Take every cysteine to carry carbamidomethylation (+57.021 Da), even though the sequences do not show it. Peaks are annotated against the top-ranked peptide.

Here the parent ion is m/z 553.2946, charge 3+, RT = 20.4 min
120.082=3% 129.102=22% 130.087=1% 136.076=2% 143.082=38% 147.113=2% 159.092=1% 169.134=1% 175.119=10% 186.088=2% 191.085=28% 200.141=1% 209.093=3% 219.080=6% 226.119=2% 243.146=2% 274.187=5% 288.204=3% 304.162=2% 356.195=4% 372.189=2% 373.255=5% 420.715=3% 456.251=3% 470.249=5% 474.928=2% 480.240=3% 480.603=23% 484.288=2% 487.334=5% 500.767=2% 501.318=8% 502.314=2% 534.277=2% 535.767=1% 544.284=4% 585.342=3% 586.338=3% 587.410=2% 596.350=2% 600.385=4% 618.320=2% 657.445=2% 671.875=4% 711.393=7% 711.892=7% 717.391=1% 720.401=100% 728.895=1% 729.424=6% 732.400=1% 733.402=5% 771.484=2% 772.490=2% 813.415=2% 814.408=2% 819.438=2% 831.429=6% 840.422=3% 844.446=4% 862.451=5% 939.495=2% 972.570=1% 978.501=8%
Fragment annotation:
175.119 → y1+ +R
274.187 → y2+ +V
373.255 → y3+ +V
501.318 → y4+ +Q
600.385 → y5+ +V
729.424 → y6+ +E
844.446 → y7+ +D
480.240 → y8++ +D
544.284 → y9++ +K
671.875 → y11++ +VR
720.401 → y12++ +P
480.603 → y12+++
219.080 → b2+ +SM
484.288 → y4-NH3+
711.393 → y12-H2O++
711.892 → y12-NH3++
191.085 → a2+
596.350 → internal-PVRKD
Likeliest peptide: SMPVRKDDEVQVVR
P(correct): 99%
PTMs: none
Mass error: +0.1 ppm
Explained intensity: 57%
Stretches of unproven order: S1-M2, V4-R5

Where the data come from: Digestion enzyme: trypsin. Which instrument? Q Exactive HF.